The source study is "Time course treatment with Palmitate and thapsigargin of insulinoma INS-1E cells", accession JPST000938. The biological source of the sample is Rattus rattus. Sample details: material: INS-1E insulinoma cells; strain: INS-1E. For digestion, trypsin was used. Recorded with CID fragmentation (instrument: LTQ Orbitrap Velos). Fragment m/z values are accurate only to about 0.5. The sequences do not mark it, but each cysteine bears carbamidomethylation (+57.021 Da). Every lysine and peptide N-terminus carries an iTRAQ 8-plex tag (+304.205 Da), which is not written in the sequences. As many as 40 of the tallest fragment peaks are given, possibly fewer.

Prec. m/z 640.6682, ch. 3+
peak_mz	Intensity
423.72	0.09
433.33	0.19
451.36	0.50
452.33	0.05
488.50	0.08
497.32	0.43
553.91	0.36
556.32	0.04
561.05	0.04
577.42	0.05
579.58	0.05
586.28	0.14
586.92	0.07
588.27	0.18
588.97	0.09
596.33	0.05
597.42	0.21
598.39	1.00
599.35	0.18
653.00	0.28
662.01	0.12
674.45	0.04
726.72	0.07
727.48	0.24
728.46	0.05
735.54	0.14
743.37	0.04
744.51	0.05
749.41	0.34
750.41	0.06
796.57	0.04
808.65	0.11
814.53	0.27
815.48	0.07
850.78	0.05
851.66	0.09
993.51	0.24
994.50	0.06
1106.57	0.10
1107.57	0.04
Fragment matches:
- 451.36: y1
- 598.39: y2
- 727.48: y3
- 814.53: y4
- 586.28: y7++
- 744.51: y10++
- 433.33: b1
- 749.41: b4
- 423.72: b5++
- 993.51: b6
- 497.32: b6++
- 1106.57: b7
- 553.91: b7++
- 597.42: b8++
- 662.01: b9++
- 796.57: y4-H2O
- 577.42: y7-H2O++
- 588.27: b8-H2O++
- 653.00: b9-H2O++
- 735.54: b10++ or y10-H2O++
- 452.33: y1 isotope
- 599.35: y2 isotope
- 728.46: y3 isotope
- 750.41: b4 isotope
- 815.48: y4 isotope
- 994.50: b6 isotope
- 1107.57: b7 isotope
Possible identities:
  QSNDPM[Oxidation]LSEFK (confidence 99%)
Modified residues: oxidation on M6 | Molecular formula: C69[13C]14H134N20[15N]2O27S | Calculated monoisotopic mass: 1918.9920 Da | Bonds covered: 8 of 10 | From protein: Rho guanine nucleotide exchange factor 1 (Arhgef1, Q9Z1I6) | Position in protein: 627-637 | Residues whose order the peaks leave open: S2-D4